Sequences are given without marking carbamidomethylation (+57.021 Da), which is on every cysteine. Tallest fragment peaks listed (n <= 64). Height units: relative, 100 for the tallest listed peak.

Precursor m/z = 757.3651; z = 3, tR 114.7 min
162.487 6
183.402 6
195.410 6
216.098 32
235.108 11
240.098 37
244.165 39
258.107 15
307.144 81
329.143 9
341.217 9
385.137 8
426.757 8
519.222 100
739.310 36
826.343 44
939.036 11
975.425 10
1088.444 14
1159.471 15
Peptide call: LGASNIALGVSQADFSGYPDCK, probability 50%; alternatively IGASNIALGVSQADFSGYPDCK, probability 35%
Precursor neutral mass: 2269.073 Da
Assigned peaks for the first candidate: 519.222 (y4+) | 307.144 (y2+) | 826.343 (y7+) | 739.310 (y6+) | 216.098 (int(SQ)) | 1159.471 (y10+) | 1088.444 (y9+) | 235.108 (int(FS)) | 341.217 (int(ALGV))

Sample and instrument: Sample conditions: organism: Helicobacter pylori. The peptides result from digestion with trypsin.